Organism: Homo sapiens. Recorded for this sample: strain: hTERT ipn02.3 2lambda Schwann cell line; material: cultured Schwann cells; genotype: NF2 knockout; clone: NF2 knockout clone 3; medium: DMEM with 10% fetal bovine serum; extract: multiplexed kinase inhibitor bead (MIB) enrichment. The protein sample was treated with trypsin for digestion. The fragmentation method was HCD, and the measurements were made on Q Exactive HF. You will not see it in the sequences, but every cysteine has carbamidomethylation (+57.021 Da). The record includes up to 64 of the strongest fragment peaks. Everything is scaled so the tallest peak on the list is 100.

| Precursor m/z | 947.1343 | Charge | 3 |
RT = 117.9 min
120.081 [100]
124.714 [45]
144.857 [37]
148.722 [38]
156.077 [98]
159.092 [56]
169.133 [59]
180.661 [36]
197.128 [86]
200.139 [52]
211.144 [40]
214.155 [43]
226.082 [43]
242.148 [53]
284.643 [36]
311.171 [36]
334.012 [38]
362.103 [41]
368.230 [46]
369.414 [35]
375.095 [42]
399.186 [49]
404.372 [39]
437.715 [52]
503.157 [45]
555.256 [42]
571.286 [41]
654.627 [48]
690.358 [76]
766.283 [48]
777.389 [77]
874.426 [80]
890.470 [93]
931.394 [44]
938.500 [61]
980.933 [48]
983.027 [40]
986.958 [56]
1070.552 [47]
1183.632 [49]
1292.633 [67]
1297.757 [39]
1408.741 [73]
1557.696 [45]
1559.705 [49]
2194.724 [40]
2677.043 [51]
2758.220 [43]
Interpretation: QLSPTEAFPVLVGDMDNSGSLNAQVIH
Assignment confidence: 0.90
Other contenders: none found
Mass error: -1.7 ppm | Explained intensity: 30% | Bond coverage: 8 of 26 | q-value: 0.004 | From protein: Mitochondrial import receptor subunit TOM40 homolog (TOMM40, O96008) | Protein's organism: Homo sapiens | Measured neutral mass: 2838.381 Da | Peptide ends: one end was not made by the enzyme
Fragment matches:
imm(F)	120.081
y1	156.077
b8	874.426
y9	938.500
b2	242.148
PTEA internal	399.186
b11	1183.632
b10	1070.552
y3	368.230
y15	1557.696
a2	214.155
DMD internal	362.103
b3-H2O	311.171